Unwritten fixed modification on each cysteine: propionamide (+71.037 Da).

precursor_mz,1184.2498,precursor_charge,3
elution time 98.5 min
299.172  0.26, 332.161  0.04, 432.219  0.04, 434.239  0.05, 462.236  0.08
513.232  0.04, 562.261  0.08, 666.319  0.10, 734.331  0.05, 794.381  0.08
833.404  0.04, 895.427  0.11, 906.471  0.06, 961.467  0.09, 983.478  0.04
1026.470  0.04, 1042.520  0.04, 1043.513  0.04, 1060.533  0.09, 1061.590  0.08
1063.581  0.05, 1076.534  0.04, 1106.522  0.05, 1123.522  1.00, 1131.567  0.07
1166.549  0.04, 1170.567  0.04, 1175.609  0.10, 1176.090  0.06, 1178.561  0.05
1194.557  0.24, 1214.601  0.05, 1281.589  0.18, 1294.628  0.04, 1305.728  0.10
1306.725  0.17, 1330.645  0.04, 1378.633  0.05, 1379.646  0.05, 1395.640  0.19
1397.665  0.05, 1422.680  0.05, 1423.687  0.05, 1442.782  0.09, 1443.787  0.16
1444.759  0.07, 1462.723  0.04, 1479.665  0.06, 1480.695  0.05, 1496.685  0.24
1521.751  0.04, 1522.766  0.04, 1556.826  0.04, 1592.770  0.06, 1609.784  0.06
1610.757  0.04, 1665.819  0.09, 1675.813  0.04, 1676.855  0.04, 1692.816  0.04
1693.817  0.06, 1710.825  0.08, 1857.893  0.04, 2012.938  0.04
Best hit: GQLYPFSLSSDVQVATFTLTNSAPMTQSFQER, very strong
PTMs: none; Molecular formula: C157H240N40O52S; Monoisotopic mass: 3549.7086 Da; Mass error: +5.3 ppm; Matched intensity: 65%; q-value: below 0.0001; From protein: Endonuclease domain-containing 1 protein (ENDOD1, O94919); Position in protein: 142-173; Taxon: Homo sapiens; Residues the ladder does not order: G1-L3, P5-S7, S9-D11, S28-F29, Q30-R32
Annotated peaks:
299.172  0.26 b3, 332.161  0.04 internal PFS, 432.219  0.04 y3, 434.239  0.05 a4, 462.236  0.08 b4
513.232  0.04 ?, 562.261  0.08 y9 2+, 666.319  0.10 y5, 734.331  0.05 ?, 794.381  0.08 y6
833.404  0.04 ?, 895.427  0.11 y7, 906.471  0.06 b8, 961.467  0.09 ?, 983.478  0.04 ?
1026.470  0.04 y8, 1042.520  0.04 ?, 1043.513  0.04 ?, 1060.533  0.09 ?, 1061.590  0.08 ?
1063.581  0.05 ?, 1076.534  0.04 ?, 1106.522  0.05 ?, 1123.522  1.00 y9, 1131.567  0.07 ?
1166.549  0.04 ?, 1170.567  0.04 ?, 1175.609  0.10 ?, 1176.090  0.06 ?, 1178.561  0.05 y21 2+
1194.557  0.24 y10, 1214.601  0.05 ?, 1281.589  0.18 y11, 1294.628  0.04 b12, 1305.728  0.10 ?
1306.725  0.17 ?, 1330.645  0.04 ?, 1378.633  0.05 y12-NH3, 1379.646  0.05 y25 2+, 1395.640  0.19 y12
1397.665  0.05 ?, 1422.680  0.05 b13, 1423.687  0.05 b13 13C, 1442.782  0.09 ?, 1443.787  0.16 ?
1444.759  0.07 ?, 1462.723  0.04 ?, 1479.665  0.06 y13-NH3, 1480.695  0.05 ?, 1496.685  0.24 y13
1521.751  0.04 b14, 1522.766  0.04 b14 13C, 1556.826  0.04 ?, 1592.770  0.06 b15, 1609.784  0.06 y14
1610.757  0.04 ?, 1665.819  0.09 ?, 1675.813  0.04 b16-H2O, 1676.855  0.04 ?, 1692.816  0.04 y15-H2O
1693.817  0.06 b16, 1710.825  0.08 y15, 1857.893  0.04 y16, 2012.938  0.04 y18-NH3

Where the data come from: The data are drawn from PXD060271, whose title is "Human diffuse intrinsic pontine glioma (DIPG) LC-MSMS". The sample comes from Homo sapiens. Digested with trypsin. Which instrument and fragmentation? Q Exactive HF and HCD.